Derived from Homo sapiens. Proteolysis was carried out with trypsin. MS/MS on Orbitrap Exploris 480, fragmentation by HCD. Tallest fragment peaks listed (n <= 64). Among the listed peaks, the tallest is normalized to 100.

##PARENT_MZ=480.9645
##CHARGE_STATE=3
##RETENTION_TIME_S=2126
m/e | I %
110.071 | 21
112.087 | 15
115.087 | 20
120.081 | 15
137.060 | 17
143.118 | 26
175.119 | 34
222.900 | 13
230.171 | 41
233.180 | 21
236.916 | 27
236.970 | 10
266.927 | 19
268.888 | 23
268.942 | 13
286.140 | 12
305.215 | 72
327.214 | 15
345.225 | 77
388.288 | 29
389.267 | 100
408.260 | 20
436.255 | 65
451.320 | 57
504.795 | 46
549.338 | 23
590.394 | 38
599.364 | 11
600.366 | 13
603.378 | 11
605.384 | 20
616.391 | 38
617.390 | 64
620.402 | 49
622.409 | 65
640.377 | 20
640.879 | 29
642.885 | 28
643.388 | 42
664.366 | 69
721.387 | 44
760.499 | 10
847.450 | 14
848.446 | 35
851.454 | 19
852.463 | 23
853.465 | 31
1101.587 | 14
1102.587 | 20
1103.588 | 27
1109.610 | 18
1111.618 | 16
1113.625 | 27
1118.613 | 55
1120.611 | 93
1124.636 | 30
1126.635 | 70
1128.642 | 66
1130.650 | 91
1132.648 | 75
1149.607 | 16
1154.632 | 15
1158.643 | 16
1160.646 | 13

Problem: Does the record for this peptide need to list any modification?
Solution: Yes - a TMTpro tag on the N-terminus and a TMTpro tag on K7.

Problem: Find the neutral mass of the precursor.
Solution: Multiplying (m/z − 1.00728) by 3 gives a neutral mass of 1439.872 Da.

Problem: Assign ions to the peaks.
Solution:
  451.320 y1 +K(+304.21)
  389.267 y4^2+ +GLR
  436.255 b1 +(+304.21)-M
  549.338 b2 +L
  664.366 b3 +D
  721.387 b4 +G
  590.394 y2-NH3
  760.499 y4-NH3
  408.260 a1
  112.087 immonium R-NH3
  305.215 tag ion

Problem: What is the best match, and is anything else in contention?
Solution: (+304.21)-MLDGLRK(+304.21) 99%

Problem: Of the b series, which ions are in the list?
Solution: b1, b2, b3 and b4.